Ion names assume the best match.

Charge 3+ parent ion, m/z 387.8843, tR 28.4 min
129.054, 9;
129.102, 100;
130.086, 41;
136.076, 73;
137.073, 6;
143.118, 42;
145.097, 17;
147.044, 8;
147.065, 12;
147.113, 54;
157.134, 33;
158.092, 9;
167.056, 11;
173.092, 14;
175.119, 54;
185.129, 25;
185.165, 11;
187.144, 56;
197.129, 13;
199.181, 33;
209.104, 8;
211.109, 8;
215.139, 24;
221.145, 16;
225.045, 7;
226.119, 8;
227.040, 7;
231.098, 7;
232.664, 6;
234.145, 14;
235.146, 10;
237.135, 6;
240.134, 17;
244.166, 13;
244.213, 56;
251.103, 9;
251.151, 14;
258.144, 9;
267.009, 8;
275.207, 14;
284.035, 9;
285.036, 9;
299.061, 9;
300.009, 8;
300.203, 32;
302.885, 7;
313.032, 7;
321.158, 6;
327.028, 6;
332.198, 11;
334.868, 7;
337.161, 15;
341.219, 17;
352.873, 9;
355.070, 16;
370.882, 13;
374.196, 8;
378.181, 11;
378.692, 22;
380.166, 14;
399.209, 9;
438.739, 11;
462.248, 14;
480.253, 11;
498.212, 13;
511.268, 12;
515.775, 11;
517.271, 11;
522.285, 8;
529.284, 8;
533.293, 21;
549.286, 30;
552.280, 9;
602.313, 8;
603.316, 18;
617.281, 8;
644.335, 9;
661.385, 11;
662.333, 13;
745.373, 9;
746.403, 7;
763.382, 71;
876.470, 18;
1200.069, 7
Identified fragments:
mz,ion
147.11,y1 +K
275.21,y2 +K
533.29,y4 +EE
662.33,y5 +E
763.38,y6 +T
876.47,y7 +L
438.74,y7^2+
185.13,b2 +IA
129.10,y1-H2O
130.09,y1-NH3
258.14,y4-H2O^2+
644.34,y5-H2O
745.37,y6-H2O
480.25,y8-H2O^2+
515.78,y9-H2O^2+
157.13,a2
Best hit: IATLTEEEKK
ID confidence: 99%
Other candidates: none close
Formula: C50H88N12O19
Calculated monoisotopic mass: 1160.6289 Da
Intensity explained: 31%
Bonds covered: 7 of 9
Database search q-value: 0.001

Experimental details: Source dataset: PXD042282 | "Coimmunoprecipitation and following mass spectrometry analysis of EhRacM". The material is from Entamoeba histolytica HM-1:IMSS. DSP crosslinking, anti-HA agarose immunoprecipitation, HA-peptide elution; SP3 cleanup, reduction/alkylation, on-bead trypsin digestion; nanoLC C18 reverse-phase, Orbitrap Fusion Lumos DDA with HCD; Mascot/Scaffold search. The digesting enzyme was trypsin. Data acquired on Orbitrap Fusion Lumos.